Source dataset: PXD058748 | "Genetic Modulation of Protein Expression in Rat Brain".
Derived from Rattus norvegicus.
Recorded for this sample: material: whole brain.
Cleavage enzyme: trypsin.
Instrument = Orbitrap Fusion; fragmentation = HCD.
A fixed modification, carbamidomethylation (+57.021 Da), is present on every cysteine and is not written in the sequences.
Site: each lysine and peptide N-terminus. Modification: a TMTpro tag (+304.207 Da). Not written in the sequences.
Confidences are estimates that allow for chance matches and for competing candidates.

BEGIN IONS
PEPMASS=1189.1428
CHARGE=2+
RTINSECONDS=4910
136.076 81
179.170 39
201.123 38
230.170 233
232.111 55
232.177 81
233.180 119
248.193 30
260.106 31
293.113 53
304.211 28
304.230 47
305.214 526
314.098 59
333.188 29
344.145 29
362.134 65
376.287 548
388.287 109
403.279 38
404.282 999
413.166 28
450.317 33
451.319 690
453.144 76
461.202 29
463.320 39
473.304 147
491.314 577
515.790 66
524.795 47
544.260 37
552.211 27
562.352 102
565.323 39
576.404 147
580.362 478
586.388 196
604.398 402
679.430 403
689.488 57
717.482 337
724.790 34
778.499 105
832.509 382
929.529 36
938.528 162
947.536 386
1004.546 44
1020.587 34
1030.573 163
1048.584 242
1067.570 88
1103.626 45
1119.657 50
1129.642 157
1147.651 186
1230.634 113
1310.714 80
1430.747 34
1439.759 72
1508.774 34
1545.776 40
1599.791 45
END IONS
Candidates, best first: {"VSLLDDTVYECVVEK": "99%"}
Elemental formula: C93[13C]14H175N19[15N]4O34S
Monoisotopic mass: 2376.2744 Da
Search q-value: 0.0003
Observed mass: 2376.271 Da
Order not shown by the fragments: none
Peak identities:
mz,ion
136.076,Imm-Y
201.123,SL internal
232.111,CV-CO internal
260.106,CV internal
293.113,YE internal
305.214,tag ion
344.145,LDD internal
376.287,a1
404.282,b1
451.319,y1
453.144,YEC internal
463.320,a2
473.304,b2-H2O
491.314,b2
552.211,VYEC internal
562.352,y2-H2O
576.404,a3
580.362,y2
586.388,b3-H2O
604.398,b3
679.430,y3
689.488,a4
717.482,b4
778.499,y4
832.509,b5
929.529,b6-H2O
938.528,y5
947.536,b6
1020.587,a7
1030.573,b7-H2O
1048.584,b7
1067.570,y6
1119.657,a8
1129.642,b8-H2O
1147.651,b8
1230.634,y7
1310.714,b9
1430.747,y9
1439.759,b10
1545.776,y10
1599.791,b11